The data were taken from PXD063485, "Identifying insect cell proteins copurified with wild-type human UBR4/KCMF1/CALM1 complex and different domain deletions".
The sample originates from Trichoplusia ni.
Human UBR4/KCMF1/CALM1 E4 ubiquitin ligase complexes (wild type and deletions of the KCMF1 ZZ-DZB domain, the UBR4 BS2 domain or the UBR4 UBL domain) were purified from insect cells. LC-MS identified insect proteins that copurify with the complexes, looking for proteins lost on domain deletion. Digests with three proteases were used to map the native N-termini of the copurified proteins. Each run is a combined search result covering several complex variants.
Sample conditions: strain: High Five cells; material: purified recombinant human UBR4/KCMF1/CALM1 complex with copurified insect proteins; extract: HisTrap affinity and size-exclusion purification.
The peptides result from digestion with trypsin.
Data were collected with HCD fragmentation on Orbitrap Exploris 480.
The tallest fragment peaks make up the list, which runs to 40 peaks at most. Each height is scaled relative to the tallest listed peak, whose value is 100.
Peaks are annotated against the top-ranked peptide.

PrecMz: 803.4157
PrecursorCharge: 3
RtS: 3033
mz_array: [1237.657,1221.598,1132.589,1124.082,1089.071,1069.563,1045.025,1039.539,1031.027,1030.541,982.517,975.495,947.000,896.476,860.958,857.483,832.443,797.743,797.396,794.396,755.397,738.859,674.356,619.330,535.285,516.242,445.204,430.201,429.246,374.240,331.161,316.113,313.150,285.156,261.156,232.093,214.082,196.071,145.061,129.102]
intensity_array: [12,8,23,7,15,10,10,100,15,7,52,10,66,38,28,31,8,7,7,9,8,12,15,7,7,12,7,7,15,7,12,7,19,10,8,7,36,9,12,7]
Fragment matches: 857.483 (y8), 429.246 (y8^2), 1069.563 (y10 +PD), 535.285 (y10^2), 1237.657 (y12 +PA), 619.330 (y12^2), 832.443 (y17^2), 860.958 (y18^2 +G), 896.476 (y19^2 +A), 947.000 (y20^2 +T), 982.517 (y21^2 +A), 1039.539 (y22^2 +N), 1089.071 (y23^2 +V), 1132.589 (y24^2 +S), 755.397 (y24^3), 145.061 (b1 +[Carbamyl]-T), 232.093 (b2 +S), 331.161 (b3 +V), 445.204 (b4 +N), 516.242 (b5 +A), 129.102 (y1-18), 1030.541 (y22-18^2), 1031.027 (y22-17^2), 1124.082 (y24-17^2), 214.082 (b2-18), 313.150 (b3-18), 797.743 (precursor-17^3), 285.156 (int(VNA))
Peptide call: [Carbamyl]-TSVNATAGGARAAPAPDTRDLPAGK
Est. probability: 40%
Measured neutral mass: 2407.225 Da